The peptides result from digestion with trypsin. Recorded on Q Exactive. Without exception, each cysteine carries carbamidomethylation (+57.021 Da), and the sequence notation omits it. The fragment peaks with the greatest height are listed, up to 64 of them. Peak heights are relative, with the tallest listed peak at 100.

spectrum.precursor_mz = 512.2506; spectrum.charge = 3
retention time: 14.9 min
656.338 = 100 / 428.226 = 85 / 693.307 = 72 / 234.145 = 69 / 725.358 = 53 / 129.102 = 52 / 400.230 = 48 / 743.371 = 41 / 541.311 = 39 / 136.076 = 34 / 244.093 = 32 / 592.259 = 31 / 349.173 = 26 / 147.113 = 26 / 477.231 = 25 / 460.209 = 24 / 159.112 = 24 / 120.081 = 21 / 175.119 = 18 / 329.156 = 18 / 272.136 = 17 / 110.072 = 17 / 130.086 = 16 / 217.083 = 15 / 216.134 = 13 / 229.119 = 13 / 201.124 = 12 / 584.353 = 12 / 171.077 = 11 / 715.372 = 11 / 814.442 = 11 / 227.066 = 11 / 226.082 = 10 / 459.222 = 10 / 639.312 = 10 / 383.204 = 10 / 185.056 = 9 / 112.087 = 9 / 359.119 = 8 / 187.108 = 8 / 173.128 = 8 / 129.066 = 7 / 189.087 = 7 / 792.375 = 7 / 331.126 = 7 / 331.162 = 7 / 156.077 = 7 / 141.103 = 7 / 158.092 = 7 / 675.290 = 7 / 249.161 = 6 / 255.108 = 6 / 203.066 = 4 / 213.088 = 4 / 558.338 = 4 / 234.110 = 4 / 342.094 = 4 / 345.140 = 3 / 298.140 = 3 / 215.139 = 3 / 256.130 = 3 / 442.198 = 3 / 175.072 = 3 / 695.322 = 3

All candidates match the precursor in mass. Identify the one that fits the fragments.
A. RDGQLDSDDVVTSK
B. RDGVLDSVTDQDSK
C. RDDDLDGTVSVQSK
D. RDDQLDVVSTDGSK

Select B (RDGVLDSVTDQDSK). A count of matched b and y ions gives 4 for A, 13 for B, 3 for C and 3 for D.

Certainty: firm, 99%
Assignments:
ion	m/z
imm. R-NH3	112.087
y1-H2O+	129.102
y1-NH3+	130.086
y1+	147.113
b3-H2O++	156.077
int(SV-CO)	159.112
int(VT-CO)	173.128
int(DS-CO)	175.072
int(DS-H2O)	185.056
int(SV)	187.108
int(TD-CO)	189.087
int(VT)	201.124
int(DS)	203.066
y2-H2O+	216.134
int(TD)	217.083
int(LD)	229.119
y2+	234.145
int(DQ)	244.093
b2-NH3+	255.108
b2+	272.136
b3+	329.156
int(QDS)	331.126
y3-H2O+	331.162
int(TDQ)	345.140
y3+	349.173
int(DQD)	359.119
a4+	400.230
b4+	428.226
y4-H2O+	459.222
y4-NH3+	460.209
y4+	477.231
b5+	541.311
y5+	592.259
b6-NH3+	639.312
b6+	656.338
y6-H2O+	675.290
y6+	693.307
a7+	715.372
b7-H2O+	725.358
b7+	743.371
y7+	792.375